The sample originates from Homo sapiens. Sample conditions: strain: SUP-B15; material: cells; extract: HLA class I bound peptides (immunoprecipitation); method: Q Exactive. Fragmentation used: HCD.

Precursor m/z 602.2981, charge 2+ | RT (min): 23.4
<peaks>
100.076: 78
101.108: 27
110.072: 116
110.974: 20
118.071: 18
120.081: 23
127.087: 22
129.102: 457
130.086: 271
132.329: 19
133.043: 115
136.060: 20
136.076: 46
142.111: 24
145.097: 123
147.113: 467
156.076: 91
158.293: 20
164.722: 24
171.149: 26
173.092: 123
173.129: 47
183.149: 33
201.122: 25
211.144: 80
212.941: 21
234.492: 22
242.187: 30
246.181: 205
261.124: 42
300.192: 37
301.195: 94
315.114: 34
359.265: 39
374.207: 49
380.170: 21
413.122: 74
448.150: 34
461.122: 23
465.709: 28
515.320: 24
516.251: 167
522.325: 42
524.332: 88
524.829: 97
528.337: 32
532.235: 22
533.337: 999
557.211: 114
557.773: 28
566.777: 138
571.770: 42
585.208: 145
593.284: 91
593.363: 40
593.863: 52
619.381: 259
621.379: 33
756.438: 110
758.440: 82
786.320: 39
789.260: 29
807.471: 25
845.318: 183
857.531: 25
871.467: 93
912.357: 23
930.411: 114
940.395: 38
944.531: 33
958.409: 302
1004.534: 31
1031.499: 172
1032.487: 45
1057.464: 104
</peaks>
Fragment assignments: 147.113 is y1, 129.102 is y1-H2O, 958.409 is b8, 130.086 is y1-NH3, 619.381 is y5, 246.181 is y2, 845.318 is b7, 1031.499 is y8, 516.251 is y8++, 585.208 is b5, 566.777 is y9++, 173.092 is b2, 145.097 is a2, 110.072 is immonium H, 133.043 is immonium C(cam), 930.411 is a8, 557.211 is a5, 756.438 is y6, 1057.464 is b9, 871.467 is y7, 593.284 is p-H2O++, 413.122 is internal C[Carbamidomethyl]DH, 374.207 is internal PYI, 136.076 is immonium Y, 522.325 is y4, 261.124 is internal PY, 359.265 is y3, 940.395 is b8-H2O, 315.114 is b3-H2O, 448.150 is b4, 557.773 is y9-H2O++, 101.108 is immonium K
Best match: ATC[Carbamidomethyl]DHPYIVK - high
Modified residues: carbamidomethylation on C3
Formula: C53H82N14O16S
Calculated monoisotopic mass: 1202.5754 Da
Precursor error: +5.2 ppm
Bonds covered: 9 of 9
Taxon: Homo sapiens
Observed mass: 1202.582 Da